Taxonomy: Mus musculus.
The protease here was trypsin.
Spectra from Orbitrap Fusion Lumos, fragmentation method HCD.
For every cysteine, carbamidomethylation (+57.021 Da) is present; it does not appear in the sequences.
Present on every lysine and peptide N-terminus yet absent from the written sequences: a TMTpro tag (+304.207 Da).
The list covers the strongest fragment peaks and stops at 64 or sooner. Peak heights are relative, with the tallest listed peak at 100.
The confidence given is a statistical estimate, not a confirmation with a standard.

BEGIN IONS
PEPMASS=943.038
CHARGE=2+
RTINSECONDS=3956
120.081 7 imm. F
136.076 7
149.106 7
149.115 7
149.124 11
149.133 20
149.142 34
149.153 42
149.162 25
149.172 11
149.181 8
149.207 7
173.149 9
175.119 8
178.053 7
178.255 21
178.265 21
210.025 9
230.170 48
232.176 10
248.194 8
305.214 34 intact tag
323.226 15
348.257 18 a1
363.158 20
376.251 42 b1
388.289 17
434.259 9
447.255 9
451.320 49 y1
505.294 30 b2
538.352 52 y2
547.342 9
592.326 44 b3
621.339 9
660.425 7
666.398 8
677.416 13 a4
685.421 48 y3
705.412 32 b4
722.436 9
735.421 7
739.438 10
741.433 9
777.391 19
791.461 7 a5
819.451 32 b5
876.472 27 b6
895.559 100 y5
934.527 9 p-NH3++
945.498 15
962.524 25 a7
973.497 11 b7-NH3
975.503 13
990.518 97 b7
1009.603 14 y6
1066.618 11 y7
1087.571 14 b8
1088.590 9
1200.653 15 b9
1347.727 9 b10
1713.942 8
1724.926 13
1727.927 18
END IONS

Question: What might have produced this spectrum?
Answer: AESLNGNPLFSK (0.99)

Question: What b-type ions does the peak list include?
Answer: b1, b2, b3, b4, b5, b6, b7, b8, b9 and b10.

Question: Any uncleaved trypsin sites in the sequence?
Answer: Zero.

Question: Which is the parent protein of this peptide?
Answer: Ferrochelatase, mitochondrial (Fech, P22315), residues 367 to 378.

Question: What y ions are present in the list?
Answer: y1, y2, y3, y5, y6 and y7.